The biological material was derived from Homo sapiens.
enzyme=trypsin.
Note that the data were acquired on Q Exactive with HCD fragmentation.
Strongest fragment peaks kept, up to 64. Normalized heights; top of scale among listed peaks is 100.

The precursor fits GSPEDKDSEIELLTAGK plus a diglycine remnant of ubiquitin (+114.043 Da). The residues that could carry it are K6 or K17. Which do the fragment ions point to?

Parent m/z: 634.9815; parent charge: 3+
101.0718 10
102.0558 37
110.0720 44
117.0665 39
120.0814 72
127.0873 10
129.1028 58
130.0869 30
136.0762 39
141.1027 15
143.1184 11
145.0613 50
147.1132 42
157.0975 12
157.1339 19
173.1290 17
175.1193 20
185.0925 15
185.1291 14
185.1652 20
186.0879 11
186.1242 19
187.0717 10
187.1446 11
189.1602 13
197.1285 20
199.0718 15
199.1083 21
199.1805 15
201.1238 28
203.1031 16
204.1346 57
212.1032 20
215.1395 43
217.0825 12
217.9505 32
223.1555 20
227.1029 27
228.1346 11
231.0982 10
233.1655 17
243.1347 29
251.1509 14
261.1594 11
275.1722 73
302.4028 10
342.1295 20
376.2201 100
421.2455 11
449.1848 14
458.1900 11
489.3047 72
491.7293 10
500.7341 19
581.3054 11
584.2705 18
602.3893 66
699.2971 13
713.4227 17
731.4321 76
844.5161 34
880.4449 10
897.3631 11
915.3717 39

The answer is K6, corresponding to GSPEDK[GG]DSEIELLTAGK. Putting the modification on K6 matches y(3) at 275.1722, y(4) at 376.2201 and y(7) at 731.4321; putting it on K17 does not.

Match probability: 99%
Fragment annotation: immonium E (102.0558), a(2) (117.0665), y(1)-H2O (129.1028), y(1)-NH3 (130.0869), b(2) (145.0613), y(1) (147.1132), y(2)-H2O (186.1242), y(2) (204.1346), y(3) (275.1722), int. PED (342.1295), y(4) (376.2201), y(5) (489.3047), int. PEDK[GG] (584.2705), y(6) (602.3893), int. PEDK[GG]D (699.2971), y(7)-H2O (713.4227), y(7) (731.4321), y(8) (844.5161)